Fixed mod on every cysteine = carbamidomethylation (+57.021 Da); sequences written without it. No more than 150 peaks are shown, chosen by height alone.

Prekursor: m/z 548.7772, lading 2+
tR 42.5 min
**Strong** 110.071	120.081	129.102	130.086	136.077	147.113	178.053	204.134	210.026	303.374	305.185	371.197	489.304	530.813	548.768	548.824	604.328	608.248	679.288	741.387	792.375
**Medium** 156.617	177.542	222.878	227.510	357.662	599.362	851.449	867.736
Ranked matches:
* [Gln->pyro-Glu]-QMIHDALTGK | 0.99
PTMs: cyclisation to pyroglutamate on the N-terminus
Elemental formula: C47H77N13O15S
Monoisotopic mass: 1095.5383 Da
Error: +1.4 ppm
Cleavages seen: 7 of 9
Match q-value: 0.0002
Measured neutral mass: 1095.540 Da
Residues whose order the peaks leave open: Q1-I3
Peak labels:
110.071: imm. H
129.102: y1-18
130.086: y1-17
147.113: y1
204.134: y2
305.185: y3
371.197: y7^2
489.304: y5
604.328: y6
608.248: b5
679.288: b6
741.387: y7
792.375: b7

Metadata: The peptides come from proteins digested with trypsin. The instrument was Q Exactive, and the fragmentation method was HCD.